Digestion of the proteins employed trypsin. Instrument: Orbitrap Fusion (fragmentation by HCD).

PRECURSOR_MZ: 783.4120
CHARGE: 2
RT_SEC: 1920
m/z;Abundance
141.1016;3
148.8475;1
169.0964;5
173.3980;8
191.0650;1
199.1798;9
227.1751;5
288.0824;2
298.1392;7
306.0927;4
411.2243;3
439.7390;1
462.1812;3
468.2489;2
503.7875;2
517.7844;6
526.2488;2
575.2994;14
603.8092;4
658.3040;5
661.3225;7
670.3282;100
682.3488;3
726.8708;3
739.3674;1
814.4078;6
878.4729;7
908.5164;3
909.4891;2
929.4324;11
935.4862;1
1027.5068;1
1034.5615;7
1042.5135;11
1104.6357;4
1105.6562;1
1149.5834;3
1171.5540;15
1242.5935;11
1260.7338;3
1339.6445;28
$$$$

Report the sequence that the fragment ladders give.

Precursor (2+) at m/z 783.4120: neutral mass 1564.809 Da.

Series: y; read from: C-terminus; start: water plus a proton (19.018):
y2 191.0650: +172.0472 = a gap that fits D + G (order open)
y3 306.0927: +115.0277 = D
y? 462.1812: +156.0885 = a gap that fits R, or G + V (order open)
y? 658.3040: +196.1228 = a gap that fits P + V (order open)
y? 814.4078: +156.1038 = R
y? 929.4324: +115.0246 = D
y? 1042.5135: +113.0811 = L/I
y? 1171.5540: +129.0405 = E
y? 1242.5935: +71.0395 = A
y? 1339.6445: +97.0510 = P
Gap from the last y ion to MH+: 226.17 = tentatively L/I + L/I

Start at 1.007 (a proton) and follow the b series from the N-terminus:
b2 227.1751: +226.1678 = tentatively L/I + L/I
b? 908.5164: +681.3413 = an open gap
b? 1104.6357: +196.1193 = a gap that fits P + V (order open)
b? 1260.7338: +156.0981 = a gap that fits R, or G + V (order open)
From: last b ion; to: whole peptide (MH+ - H2O); difference: 287.07 = an open gap

Together the steps give [226.1678 Da]PAELDR[196.1193 Da][156.0981 Da]D[172.0472 Da], with each open stretch written as its mass. L stands for leucine or isoleucine, which have the same mass.

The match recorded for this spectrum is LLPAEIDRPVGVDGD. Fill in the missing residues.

226.1678 Da is LL, whose residues add up to 226.168.
196.1193 Da is PV, whose residues add up to 196.121.
156.0981 Da is GV, whose residues add up to 156.090.
172.0472 Da is GD, whose residues add up to 172.048.
Its calculated mass is 1564.810 Da, and the precursor gives 1564.809.

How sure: 99%
Identified fragments: 670.33 is y13^2+, 1339.64 is y13, 1171.55 is y11, 1042.51 is y10, 929.43 is y9, 1242.59 is y12, 199.18 is a2, 661.32 is y13-H2O^2+, 298.14 is int. PAE, 814.41 is y8, 169.10 is int. PA, 658.30 is y7, 227.18 is b2, 1104.64 is b10, 306.09 is y3, 411.22 is int. LPAE, 1260.73 is b12, 726.87 is y14^2+, 682.35 is int. PAEIDR, 462.18 is y5, 141.10 is int. PA-CO, 908.52 is b8, 526.25 is int. PAEID, 288.08 is y3-H2O, 191.07 is y2